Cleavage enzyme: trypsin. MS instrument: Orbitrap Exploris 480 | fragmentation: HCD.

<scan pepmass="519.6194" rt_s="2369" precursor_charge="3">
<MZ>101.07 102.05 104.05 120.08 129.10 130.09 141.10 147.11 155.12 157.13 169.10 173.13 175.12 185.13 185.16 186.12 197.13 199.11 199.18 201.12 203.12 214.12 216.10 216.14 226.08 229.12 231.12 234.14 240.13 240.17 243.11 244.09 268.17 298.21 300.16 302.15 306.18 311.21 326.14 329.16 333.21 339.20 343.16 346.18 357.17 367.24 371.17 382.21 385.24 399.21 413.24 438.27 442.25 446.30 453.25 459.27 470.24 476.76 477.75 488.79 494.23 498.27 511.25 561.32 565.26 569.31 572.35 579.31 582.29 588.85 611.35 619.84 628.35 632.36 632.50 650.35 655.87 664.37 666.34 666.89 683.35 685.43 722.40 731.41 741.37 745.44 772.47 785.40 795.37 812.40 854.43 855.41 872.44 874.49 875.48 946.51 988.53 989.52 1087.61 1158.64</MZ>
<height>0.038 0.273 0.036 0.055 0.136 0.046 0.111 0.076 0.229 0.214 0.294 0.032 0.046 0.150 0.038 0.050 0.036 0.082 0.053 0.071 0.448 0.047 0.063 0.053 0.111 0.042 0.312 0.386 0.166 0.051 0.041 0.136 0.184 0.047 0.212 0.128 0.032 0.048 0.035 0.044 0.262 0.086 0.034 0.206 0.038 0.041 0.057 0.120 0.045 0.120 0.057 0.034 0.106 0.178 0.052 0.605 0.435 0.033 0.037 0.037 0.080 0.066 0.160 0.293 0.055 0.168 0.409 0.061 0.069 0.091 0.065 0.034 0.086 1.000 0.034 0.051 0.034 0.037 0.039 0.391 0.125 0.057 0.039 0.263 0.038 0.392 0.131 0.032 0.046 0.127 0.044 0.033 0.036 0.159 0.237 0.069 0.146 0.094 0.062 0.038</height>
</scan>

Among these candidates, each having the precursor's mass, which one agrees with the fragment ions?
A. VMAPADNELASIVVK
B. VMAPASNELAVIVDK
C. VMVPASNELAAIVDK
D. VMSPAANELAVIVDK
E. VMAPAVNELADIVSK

The peptide is VMAPAVNELADIVSK (E). Tally of matched b and y ions: 9 for A, 8 for B, 3 for C, 2 for D and 18 for E.

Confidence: confident
Peak identities:
632.36: y6
203.12: a2
470.24: b5
745.44: y7
234.14: y2
231.12: b2
169.10: int. AP
561.32: y5
102.05: imm(E)
333.21: y3
157.13: int. LA-CO
300.16: int. LAD
268.17: int. PAV
446.30: y4
569.31: b6
240.13: int. APA
511.25: int. PAVNE
874.49: y8
185.13: int. LA
988.53: y9
129.10: y1-H2O
244.09: int. NE
302.15: b3
812.40: b8
683.35: b7
382.21: int. PAVN
141.10: int. AP-CO
226.08: int. NE-H2O
442.25: a5
628.35: y12++
339.20: int. APAV
147.11: y1
201.12: int. DI-CO
216.10: int. NE-CO
1087.61: y10
413.24: int. LADI
371.17: int. MAPA
216.14: y2-H2O
186.12: int. VN-CO
214.12: int. VN
130.09: y1-NH3
795.37: b8-NH3
229.12: int. DI
1158.64: y11
357.17: int. NEL
104.05: imm(M)
343.16: int. VNE
619.84: y12-NH3++